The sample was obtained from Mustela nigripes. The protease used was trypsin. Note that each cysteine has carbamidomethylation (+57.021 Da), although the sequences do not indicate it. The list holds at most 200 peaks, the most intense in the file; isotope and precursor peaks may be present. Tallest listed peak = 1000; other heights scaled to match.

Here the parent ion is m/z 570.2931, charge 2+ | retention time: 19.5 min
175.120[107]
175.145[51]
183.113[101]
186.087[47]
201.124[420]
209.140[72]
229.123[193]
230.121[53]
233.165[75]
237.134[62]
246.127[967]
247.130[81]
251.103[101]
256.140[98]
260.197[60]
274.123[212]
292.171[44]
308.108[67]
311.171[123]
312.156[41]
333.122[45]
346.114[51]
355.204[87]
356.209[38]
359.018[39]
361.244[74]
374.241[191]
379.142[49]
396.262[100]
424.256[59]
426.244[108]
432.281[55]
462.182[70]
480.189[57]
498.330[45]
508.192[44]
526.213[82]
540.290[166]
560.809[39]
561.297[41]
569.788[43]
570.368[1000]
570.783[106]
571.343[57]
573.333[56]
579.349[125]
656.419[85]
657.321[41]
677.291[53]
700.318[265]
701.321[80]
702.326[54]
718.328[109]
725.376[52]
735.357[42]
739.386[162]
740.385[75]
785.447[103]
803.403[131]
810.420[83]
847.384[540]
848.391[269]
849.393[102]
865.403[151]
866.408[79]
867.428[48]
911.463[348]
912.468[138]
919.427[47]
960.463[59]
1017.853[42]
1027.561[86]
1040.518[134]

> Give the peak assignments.
260.197: y2 +IK, 361.244: y3 +T, 432.281: y4 +A, 579.349: y5 +F, 739.386: y6 +C, 810.420: y7 +A, 911.463: y8 +T, 1040.518: y9 +E, 229.123: b2 +VE, 312.156: b3-H2O, 201.124: a2, 333.122: internal-TAC, 379.142: internal-ACF, 480.189: internal-TACF, 740.385: y6 M+1, 912.468: y8 M+1

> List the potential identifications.
VETACFATIK - very high

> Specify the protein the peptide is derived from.
Isocitrate dehydrogenase [NAD] subunit, mitochondrial (IDH3A, A0A8U0UQ78, Mustela putorius), residues 366 to 375 (shared; other genes: 2).

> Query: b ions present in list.
b2.

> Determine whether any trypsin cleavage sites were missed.
None present.